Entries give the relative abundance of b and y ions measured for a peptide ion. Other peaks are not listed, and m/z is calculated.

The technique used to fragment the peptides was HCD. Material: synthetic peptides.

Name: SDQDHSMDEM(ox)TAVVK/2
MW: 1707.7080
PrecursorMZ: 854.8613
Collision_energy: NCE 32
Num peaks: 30
147.113 627 y(1)
203.066 87 b(2)
246.181 999 y(2)
331.125 84 b(3)
345.250 297 y(3)
416.287 228 y(4)
446.152 126 b(4)
517.334 106 y(5)
523.180 96 b(9)(2+)
583.211 490 b(5)
596.698 192 b(10)(2+)
632.289 277 y(11)(2+)
647.222 355 b(11)(2+)
664.370 68 y(6)
670.243 352 b(6)
682.740 141 b(12)(2+)
689.802 100 y(12)(2+)
753.832 85 y(13)(2+)
793.412 126 y(7)
801.283 208 b(7)
908.439 100 y(8)
916.310 278 b(8)
1039.480 189 y(9)
1045.353 268 b(9)
1126.512 345 y(10)
1192.388 141 b(10)
1263.571 93 y(11)
1364.473 262 b(12)
1463.541 285 b(13)
1562.610 88 b(14)

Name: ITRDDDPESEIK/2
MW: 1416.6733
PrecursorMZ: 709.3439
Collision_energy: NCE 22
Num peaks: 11
147.113 84 y(1)
260.197 223 y(2)
476.271 114 y(4)
579.749 34 b(10)(2+)
601.294 95 b(5)
702.367 999 y(6)
716.321 975 b(6)
817.394 108 y(7)
942.416 95 b(8)
1158.491 204 b(10)
1271.575 89 b(11)

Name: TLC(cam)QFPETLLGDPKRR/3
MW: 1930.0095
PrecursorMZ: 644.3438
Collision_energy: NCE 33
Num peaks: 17
175.119 243 y(1)
215.139 246 b(2)
278.688 150 y(4)(2+)
364.712 14 y(6)(2+)
375.170 66 b(3)
421.254 15 y(7)(2+)
528.320 77 y(9)(2+)
556.368 513 y(4)
592.841 47 y(10)(2+)
641.367 999 y(11)(2+)
650.297 17 b(5)
714.902 659 y(12)(2+)
728.416 36 y(6)
778.931 331 y(13)(2+)
858.946 886 y(14)(2+)
915.488 22 y(15)(2+)
1281.727 20 y(11)

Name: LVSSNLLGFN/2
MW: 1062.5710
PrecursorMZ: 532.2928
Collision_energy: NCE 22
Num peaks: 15
133.061 999 y(1)
213.160 175 b(2)
280.129 234 y(2)
300.192 34 b(3)
337.151 385 y(3)
450.235 411 y(4)
501.267 55 b(5)
563.319 66 y(5)
614.351 272 b(6)
677.362 26 y(6)
727.435 234 b(7)
764.394 19 y(7)
784.456 166 b(8)
851.426 68 y(8)
931.525 212 b(9)

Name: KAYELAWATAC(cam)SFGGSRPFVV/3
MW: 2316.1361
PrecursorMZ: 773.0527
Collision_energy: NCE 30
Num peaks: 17
118.086 75 y(1)
461.276 107 y(4)
517.769 100 b(9)(2+)
605.329 93 b(5)
617.377 68 y(5)
676.366 246 b(6)
761.430 339 y(7)
818.452 999 y(8)
862.446 307 b(7)
928.941 186 b(17)(2+)
933.483 259 b(8)
965.520 376 y(9)
1034.531 220 b(9)
1051.002 84 b(19)(2+)
1052.552 503 y(10)
1105.568 104 b(10)
1212.583 241 y(11)

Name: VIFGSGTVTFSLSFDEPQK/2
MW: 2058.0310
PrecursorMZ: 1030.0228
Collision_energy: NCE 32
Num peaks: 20
147.113 72 y(1)
213.160 659 b(2)
275.171 67 y(2)
360.228 73 b(3)
372.224 999 y(3)
501.267 329 y(4)
616.294 152 y(5)
662.351 74 b(7)
763.362 300 y(6)
850.394 455 y(7)
963.478 224 y(8)
1050.510 519 y(9)
1197.579 324 y(10)
1298.626 693 y(11)
1397.695 263 y(12)
1498.742 166 y(13)
1555.764 146 y(14)
1642.796 140 y(15)
1699.817 140 y(16)
1846.886 71 y(17)

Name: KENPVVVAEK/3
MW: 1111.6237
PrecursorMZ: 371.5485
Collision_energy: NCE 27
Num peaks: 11
147.113 508 y(1)
258.145 167 b(2)
276.155 156 y(2)
347.193 247 y(3)
371.229 999 y(7)(2+)
372.188 508 b(3)
446.261 261 y(4)
469.241 379 b(4)
545.329 561 y(5)
568.309 147 b(5)
667.377 55 b(6)